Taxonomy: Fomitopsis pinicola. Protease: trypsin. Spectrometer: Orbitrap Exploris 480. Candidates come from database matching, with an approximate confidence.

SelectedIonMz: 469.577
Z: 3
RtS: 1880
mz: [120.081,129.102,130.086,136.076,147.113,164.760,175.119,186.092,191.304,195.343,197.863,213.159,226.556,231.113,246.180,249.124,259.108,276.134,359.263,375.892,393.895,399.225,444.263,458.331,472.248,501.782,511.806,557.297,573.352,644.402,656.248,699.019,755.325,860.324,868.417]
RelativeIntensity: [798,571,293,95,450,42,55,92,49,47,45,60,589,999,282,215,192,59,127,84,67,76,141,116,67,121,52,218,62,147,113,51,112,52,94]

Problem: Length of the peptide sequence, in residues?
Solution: Residue count: 12.

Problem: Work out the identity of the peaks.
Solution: 147.113 y1, 246.180 y2, 359.263 y3, 458.331 y4, 573.352 y5, 644.402 y6, 444.263 y8^2, 501.782 y9^2, 129.102 y1-H2O, 130.086 y1-NH3, 557.297 y10-NH3^2, 259.108 b2-H2O, 249.124 a2, 213.159 int. VI, 276.134 int. FQ, 399.225 int. ADVI, 120.081 F immonium

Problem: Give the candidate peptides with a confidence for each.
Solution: EFQDDKADVIVK (secure, 99%)

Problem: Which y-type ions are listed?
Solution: y1, y2, y3, y4, y5, y6, y8 and y9.

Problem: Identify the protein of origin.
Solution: Eukaryotic translation initiation factor 4C (FOMPIDRAFT_1120317, S8EDT6, Fomitopsis schrenkii), residues 77 to 88.

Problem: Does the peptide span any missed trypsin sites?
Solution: It contains 1, located after K6.

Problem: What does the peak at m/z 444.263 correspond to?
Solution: That's y8^2 at m/z 444.263, in other words the last 8 residues (DKADVIVK), charge 2+.